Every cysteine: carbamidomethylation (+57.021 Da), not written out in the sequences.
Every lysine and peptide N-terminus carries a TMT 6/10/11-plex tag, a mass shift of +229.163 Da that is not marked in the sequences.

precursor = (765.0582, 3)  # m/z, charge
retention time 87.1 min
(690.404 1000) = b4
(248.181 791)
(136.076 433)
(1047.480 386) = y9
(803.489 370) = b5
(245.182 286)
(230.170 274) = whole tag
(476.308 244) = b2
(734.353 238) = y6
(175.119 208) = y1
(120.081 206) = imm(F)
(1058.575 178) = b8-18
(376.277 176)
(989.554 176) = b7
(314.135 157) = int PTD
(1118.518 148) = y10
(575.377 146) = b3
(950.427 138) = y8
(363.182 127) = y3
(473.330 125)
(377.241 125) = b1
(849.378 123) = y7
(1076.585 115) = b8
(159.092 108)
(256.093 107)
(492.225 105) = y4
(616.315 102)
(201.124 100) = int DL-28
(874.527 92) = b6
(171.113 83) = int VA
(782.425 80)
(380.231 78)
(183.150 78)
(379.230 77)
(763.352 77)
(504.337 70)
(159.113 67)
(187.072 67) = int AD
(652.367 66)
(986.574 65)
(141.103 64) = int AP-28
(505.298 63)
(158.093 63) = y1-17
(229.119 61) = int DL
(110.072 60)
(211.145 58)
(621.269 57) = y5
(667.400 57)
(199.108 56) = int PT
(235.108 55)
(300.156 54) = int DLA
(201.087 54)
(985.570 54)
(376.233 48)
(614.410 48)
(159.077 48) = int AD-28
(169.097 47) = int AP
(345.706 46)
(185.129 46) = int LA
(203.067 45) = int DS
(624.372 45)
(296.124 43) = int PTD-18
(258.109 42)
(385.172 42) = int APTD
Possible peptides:
1) FVVDLADSVAPTDIEEGMR	near certain, 99%
Modified residues: only the fixed ones; Chemical formula: C97[13C]4H162N23[15N]O34S; Backbone bonds with an ion: 17 of 18; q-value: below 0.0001; Protein match: 26S proteasome regulatory subunit 7 (Rpt1, Q7KMQ0); Residues: 121-139; Precursor neutral mass: 2292.153 Da

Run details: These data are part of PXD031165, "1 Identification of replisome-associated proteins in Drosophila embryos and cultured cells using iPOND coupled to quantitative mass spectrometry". The sample comes from Drosophila melanogaster. Recorded for this sample: extract: iPOND streptavidin pull-down of EdU-labelled nascent chromatin; multiplexed conditions: EdU pulse and thymidine chase replicates. The sample was digested using trypsin. For these spectra the fragmentation method was HCD.